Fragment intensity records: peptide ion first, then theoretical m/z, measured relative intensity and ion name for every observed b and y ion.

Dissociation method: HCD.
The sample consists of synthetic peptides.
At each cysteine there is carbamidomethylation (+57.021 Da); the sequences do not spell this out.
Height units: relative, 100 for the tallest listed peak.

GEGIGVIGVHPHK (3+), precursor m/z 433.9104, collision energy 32
147.113 33 y1
187.071 70 b2
191.116 6 y3++
244.093 35 b3
259.645 4 y4++
284.172 25 y2
337.690 9 y6++
381.224 90 y3
394.232 42 y7++
443.767 8 y8++
472.277 33 y9++
518.283 16 y4
557.330 4 y11++
617.352 9 y5
674.373 100 y6
787.457 77 y7
886.526 4 y8
943.547 28 y9

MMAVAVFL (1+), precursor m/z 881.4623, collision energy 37
263.088 68 b2
279.170 12 y2
334.125 100 b3
433.194 14 b4
504.231 9 b5

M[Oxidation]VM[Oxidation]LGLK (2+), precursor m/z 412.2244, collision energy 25
147.113 40 y1
247.111 19 b2
260.197 11 y2
289.173 2 y5++
317.218 24 y3
338.707 19 y6++
394.146 14 b3
430.302 33 y4
507.231 3 b4
564.252 9 b5
577.338 100 y5
676.406 28 y6

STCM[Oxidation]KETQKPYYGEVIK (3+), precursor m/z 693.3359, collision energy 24
147.113 23 y1
189.087 11 b2
260.197 7 y2
484.758 45 y8++
496.153 5 b4
548.805 13 y9++
555.750 25 b9++
663.359 7 y11++
708.393 10 y6
753.291 7 b6
854.338 7 b7
860.371 9 b14++
865.445 9 y14++
871.456 12 y7
909.906 23 b15++
945.460 35 y15++
966.448 14 b16++
968.509 100 y8
982.397 28 b8
1110.492 15 b9

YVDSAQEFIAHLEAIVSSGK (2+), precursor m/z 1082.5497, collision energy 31
147.113 10 y1
204.134 30 y2
263.139 33 b2
291.166 46 y3
378.198 100 y4
465.198 15 b4
477.267 77 y5
520.790 2 y10++
536.235 15 b5
590.351 23 y6
661.388 30 y7
664.294 10 b6
686.385 5 y13++
750.906 2 y14++
752.359 5 b13++
787.878 5 b14++
790.430 29 y8
793.336 21 b7
814.936 12 y15++
844.420 2 b15++
850.454 10 y16++
893.954 23 b16++
893.970 23 y17++
903.515 42 y9
940.405 14 b8
951.484 30 y18++
1001.018 5 y19++
1040.573 62 y10
1053.489 8 b9
1111.611 80 y11
1224.695 29 y12
1261.585 16 b11
1371.763 31 y13
1374.669 11 b12
1500.806 23 y14
1503.711 8 b13
1574.749 13 b14
1628.864 10 y15
1687.833 11 b15
1699.901 6 y16
1786.901 8 b16
1786.933 8 y17
1901.960 2 y18

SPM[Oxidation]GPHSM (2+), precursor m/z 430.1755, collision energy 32
150.058 54 y1
185.092 53 b2
237.090 63 y2
312.134 43 b6++
374.149 38 y3
386.659 100 y7++
471.202 28 y4
528.224 82 y5
675.259 76 y6

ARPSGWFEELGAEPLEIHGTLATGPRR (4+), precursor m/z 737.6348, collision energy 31
175.119 7 y1
228.146 7 b2
328.169 1 b6++
329.193 1 y6++
355.869 1 y10+++
393.563 1 y11+++
401.703 5 b7++
412.230 1 b4
428.273 1 y3
436.577 1 y12+++
464.770 4 y9++
466.225 15 b8++
469.252 3 b5
474.272 1 y13+++
506.623 29 y14+++
530.746 19 b9++
533.299 8 y10++
549.637 1 y15+++
587.288 6 b10++
589.841 11 y11++
592.323 2 y17+++
615.799 11 b11++
630.018 2 y18+++
651.317 4 b12++
654.363 10 y12++
655.331 21 b6
710.905 7 y13++
715.839 1 b13++
759.431 100 y14++
802.399 15 b7
823.952 19 y15++
859.471 18 y16++
887.982 83 y17++
928.532 1 y9
931.442 15 b8
944.524 17 y18++
1009.045 7 y19++
1060.485 28 b9
1065.591 1 y10
1073.566 3 y20++
1173.569 5 b10
1230.590 4 b11
1301.627 2 b12
1430.670 3 b13

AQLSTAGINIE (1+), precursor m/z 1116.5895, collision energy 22
572.304 18 b6
616.330 17 y6
629.325 21 b7
717.378 18 y7
742.409 47 b8
856.452 40 b9
917.494 19 y9
969.536 100 b10

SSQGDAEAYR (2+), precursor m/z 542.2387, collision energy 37
175.071 16 b2
175.119 25 y1
303.130 1 b3
305.153 1 y5++
338.182 15 y2
360.151 2 b4
409.219 50 y3
475.178 1 b5
538.262 30 y4
609.299 72 y5
724.326 26 y6
781.348 100 y7
909.406 19 y8
996.438 1 y9